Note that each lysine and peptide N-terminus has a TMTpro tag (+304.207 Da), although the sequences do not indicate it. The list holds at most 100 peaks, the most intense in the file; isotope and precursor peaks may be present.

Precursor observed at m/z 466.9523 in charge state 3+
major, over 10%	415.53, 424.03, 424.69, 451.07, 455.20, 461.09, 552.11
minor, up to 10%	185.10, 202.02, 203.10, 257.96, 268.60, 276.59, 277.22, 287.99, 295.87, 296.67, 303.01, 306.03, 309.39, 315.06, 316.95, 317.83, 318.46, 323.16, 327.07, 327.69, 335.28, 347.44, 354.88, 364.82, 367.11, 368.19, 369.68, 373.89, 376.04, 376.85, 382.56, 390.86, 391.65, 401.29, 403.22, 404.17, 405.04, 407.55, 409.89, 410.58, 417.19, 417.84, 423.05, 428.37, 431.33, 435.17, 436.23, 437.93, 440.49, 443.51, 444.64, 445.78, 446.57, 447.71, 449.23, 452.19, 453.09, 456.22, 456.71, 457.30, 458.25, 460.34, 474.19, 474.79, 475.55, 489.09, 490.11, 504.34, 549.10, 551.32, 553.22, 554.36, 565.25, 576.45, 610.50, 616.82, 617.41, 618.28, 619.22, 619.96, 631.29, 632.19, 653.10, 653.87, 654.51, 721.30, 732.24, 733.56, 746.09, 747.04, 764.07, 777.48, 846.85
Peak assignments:
451.07,y1+
552.11,y2+
276.59,y2++
653.10,y3+
327.07,y3++
489.09,b2+
618.28,b3+
746.09,b4+
373.89,b4++
424.69,b5++
474.79,b6++
446.57,y5-H2O++
415.53,b5-H2O++ or b5-NH3++
553.22,y2+ iso1
ID: AIEQTTK
Reliability: 0.99
Chemical formula: C49[13C]14H109N11[15N]4O19
Precursor mass error: -1.8 ppm
Backbone bonds with an ion: 5 of 6

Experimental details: Sampled organism(s): Bacillus phage SPO1. Experimental condition: material: phage-infected cell lysate; extract: soluble protein after heat treatment (PISA); multiplexed conditions: buffer control, 3′3′-cGAMP 200 µM, 3′3′-cGG 200 µM; heat gradient 48–58 °C. Digested with trypsin. Precursors were fragmented using CID; instrument: Orbitrap Eclipse. Fragment tolerance: 0.5 m/z.